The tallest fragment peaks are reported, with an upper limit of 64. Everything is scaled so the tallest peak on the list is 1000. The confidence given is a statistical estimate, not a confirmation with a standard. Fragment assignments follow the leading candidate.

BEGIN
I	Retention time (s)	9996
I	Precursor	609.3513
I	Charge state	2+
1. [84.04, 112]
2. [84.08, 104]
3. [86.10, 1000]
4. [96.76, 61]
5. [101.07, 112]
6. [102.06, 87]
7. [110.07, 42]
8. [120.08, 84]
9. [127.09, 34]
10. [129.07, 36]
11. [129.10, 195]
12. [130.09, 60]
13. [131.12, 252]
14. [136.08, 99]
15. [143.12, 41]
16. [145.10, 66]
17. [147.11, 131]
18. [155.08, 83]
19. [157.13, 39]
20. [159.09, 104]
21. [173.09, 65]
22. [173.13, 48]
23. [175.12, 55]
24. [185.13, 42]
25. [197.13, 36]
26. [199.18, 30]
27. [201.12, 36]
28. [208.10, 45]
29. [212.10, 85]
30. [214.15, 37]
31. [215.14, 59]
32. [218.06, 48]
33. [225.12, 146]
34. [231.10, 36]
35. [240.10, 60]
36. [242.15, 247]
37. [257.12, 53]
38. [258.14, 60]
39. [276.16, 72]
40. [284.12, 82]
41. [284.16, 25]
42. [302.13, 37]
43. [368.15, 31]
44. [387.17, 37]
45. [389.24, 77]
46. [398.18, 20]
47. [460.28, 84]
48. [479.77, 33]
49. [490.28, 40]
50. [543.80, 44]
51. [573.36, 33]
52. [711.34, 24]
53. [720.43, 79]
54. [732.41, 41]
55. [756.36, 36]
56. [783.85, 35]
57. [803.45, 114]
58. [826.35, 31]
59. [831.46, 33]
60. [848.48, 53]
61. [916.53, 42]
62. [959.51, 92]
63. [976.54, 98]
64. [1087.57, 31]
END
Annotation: {"86.10": "imm L/I", "242.15": "b_2", "129.10": "y_1-H2O", "225.12": "b_2-NH3", "147.11": "y_1", "101.07": "imm Q", "84.04": "imm E-H2O", "84.08": "imm K-NH3", "976.54": "y_8", "959.51": "y_8-NH3", "102.06": "imm E", "460.28": "y_4", "120.08": "imm F", "720.43": "y_6", "389.24": "y_3", "276.16": "y_2", "258.14": "y_2-H2O", "130.09": "y_1-NH3", "257.12": "internal-QQ", "848.48": "y_7", "543.80": "y_9-H2O++", "185.13": "internal-LA", "157.13": "internal-LA-CO", "214.15": "a_2", "573.36": "y_5", "831.46": "y_7-NH3", "479.77": "y_8-H2O++", "1087.57": "y_9-NH3"}
Interpretation: LQQQFLALEK
Estimated confidence: 90%
Could also be: nothing close
Modifications: none
Molecular formula: C56H92N14O16
Monoisotopic mass: 1216.6816 Da
Backbone bonds with an ion: 8 of 9
Protein match: dynamin GTPase (TRIADDRAFT_53484, B3RPC4)
Neutral mass: 1216.688 Da

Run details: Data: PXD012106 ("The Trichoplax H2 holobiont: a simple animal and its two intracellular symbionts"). The sample originates from Trichoplax sp. H2. FASP digestion of pooled Trichoplax (10 or 30 animals), 0.8-3 ug peptide, nanoLC 75 cm C18 column with 460 min gradient, Q Exactive Plus. Recorded for this sample: material: whole animals. Enzyme used for proteolysis: trypsin. The spectra were recorded with HCD fragmentation.